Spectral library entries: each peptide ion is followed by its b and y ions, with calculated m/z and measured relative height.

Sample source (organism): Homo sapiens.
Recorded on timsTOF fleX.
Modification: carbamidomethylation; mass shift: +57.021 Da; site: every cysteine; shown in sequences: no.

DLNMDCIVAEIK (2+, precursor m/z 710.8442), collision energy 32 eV
[229.118, 35] "b2";[260.197, 46] "y2";[343.161, 61] "b3";[389.239, 44] "y3";[460.277, 66] "y4";[474.202, 74] "b4";[559.345, 84] "y5";[589.229, 49] "b5";[672.429, 69] "y6";[749.259, 54] "b6"
[832.460, 31] "y7";[862.343, 38] "b7";[947.487, 90] "y8";[961.412, 43] "b8";[1032.449, 54] "b9";[1078.527, 100] "y9";[1161.491, 33] "b10";[1192.570, 45] "y10";[1274.576, 35] "b11"

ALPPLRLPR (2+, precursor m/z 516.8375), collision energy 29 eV
[282.181, 100] "b3";[385.256, 10] "y3";[648.419, 52] "b6";[751.494, 31] "y6";[761.503, 77] "b7";[848.547, 96] "y7";[858.556, 93] "b8"

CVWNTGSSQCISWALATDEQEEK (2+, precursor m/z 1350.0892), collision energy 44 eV
[560.229, 62] "b4";[662.299, 94] "y5";[777.326, 93] "y6";[805.330, 48] "b7";[878.374, 80] "y7";[892.362, 85] "b8";[949.411, 66] "y8";[1020.420, 100] "b9";[1293.535, 13] "b11";[1380.567, 72] "b12"
[1406.643, 71] "y12"

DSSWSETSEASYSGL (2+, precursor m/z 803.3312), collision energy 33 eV
[276.155, 53] "y3";[439.219, 66] "y4";[476.178, 68] "b4";[526.251, 42] "y5";[563.210, 82] "b5";[597.288, 59] "y6";[692.252, 30] "b6";[726.330, 67] "y7";[793.300, 29] "b7";[813.362, 42] "y8"
[880.332, 35] "b8";[914.410, 66] "y9";[1009.375, 61] "b9";[1043.453, 37] "y10";[1080.412, 100] "b10";[1130.485, 21] "y11";[1167.444, 51] "b11";[1316.564, 39] "y12";[1330.507, 44] "b12";[1474.560, 28] "b14"

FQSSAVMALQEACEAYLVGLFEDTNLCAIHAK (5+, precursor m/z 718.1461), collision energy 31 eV
[276.134, 10] "b2";[355.209, 37] "y3";[521.235, 44] "b5";[539.330, 36] "y5";[620.304, 76] "b6";[636.306, 100] "y11^2+";[699.361, 33] "y6";[709.840, 88] "y12^2+";[751.344, 28] "b7";[766.382, 57] "y13^2+"
[794.893, 68] "y14^2+";[822.381, 35] "b8";[844.427, 67] "y15^2+";[926.488, 47] "y8";[935.466, 61] "b9";[982.501, 64] "y17^2+";[1018.020, 40] "y18^2+";[1027.535, 34] "y9";[1142.562, 46] "y10";[1263.604, 59] "b12"
[1271.605, 19] "y11"

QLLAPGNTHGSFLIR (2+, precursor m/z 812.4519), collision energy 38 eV
[242.150, 80] "b2";[355.234, 94] "b3";[426.271, 50] "b4";[580.345, 49] "b6";[635.388, 70] "y5";[692.409, 25] "y6";[829.468, 71] "y7";[930.516, 41] "y8";[932.495, 41] "b9";[1044.558, 32] "y9"
[1101.580, 42] "y10";[1198.633, 100] "y11";[1223.617, 10] "b12";[1269.670, 48] "y12"

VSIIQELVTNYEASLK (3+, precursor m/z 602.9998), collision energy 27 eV
[541.334, 5] "b5";[547.309, 100] "y5";[670.377, 6] "b6";[710.372, 29] "y6";[783.461, 67] "b7";[824.415, 80] "y7";[925.463, 19] "y8";[1024.531, 30] "y9";[1266.658, 32] "y11"

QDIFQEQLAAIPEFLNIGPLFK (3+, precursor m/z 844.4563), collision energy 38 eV
[357.177, 43] "b3";[504.245, 96] "b4";[504.318, 51] "y4";[561.340, 100] "y5";[632.304, 52] "b5";[637.861, 72] "y11^2+";[674.424, 60] "y6";[694.403, 17] "y12^2+";[761.346, 33] "b6";[788.466, 43] "y7"
[889.405, 48] "b7";[901.551, 38] "y8";[1002.489, 64] "b8";[1048.619, 34] "y9";[1073.526, 53] "b9";[1144.563, 42] "b10";[1144.638, 7] "y20^2+";[1177.662, 22] "y10";[1257.647, 61] "b11";[1274.714, 50] "y11"

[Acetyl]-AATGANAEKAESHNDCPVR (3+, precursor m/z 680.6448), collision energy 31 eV
[274.187, 11] "y2";[286.140, 37] "b3";[343.161, 21] "b4";[449.203, 18] "y7^2+";[492.719, 24] "y8^2+";[531.271, 11] "y4";[599.278, 20] "b7";[646.298, 16] "y5";[656.807, 24] "y11^2+";[697.818, 40] "b14^2+"
[755.332, 26] "b15^2+";[756.847, 21] "y13^2+";[760.341, 27] "y6";[813.868, 44] "y14^2+";[835.347, 32] "b16^2+";[849.387, 33] "y15^2+";[877.897, 100] "y16^2+";[928.421, 26] "y17^2+";[963.940, 25] "y18^2+";[984.432, 16] "y8"
[1056.496, 15] "b11";[1113.474, 6] "y9";[1143.528, 14] "b12";[1184.511, 25] "y10";[1312.606, 8] "y11"

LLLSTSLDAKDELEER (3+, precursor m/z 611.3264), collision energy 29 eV
[227.175, 75] "b2";[340.259, 33] "b3";[609.304, 51] "y10^2+";[652.820, 45] "y11^2+";[746.860, 44] "y13^2+";[790.358, 51] "y6";[803.402, 100] "y14^2+";[859.944, 65] "y15^2+";[1492.713, 24] "y13"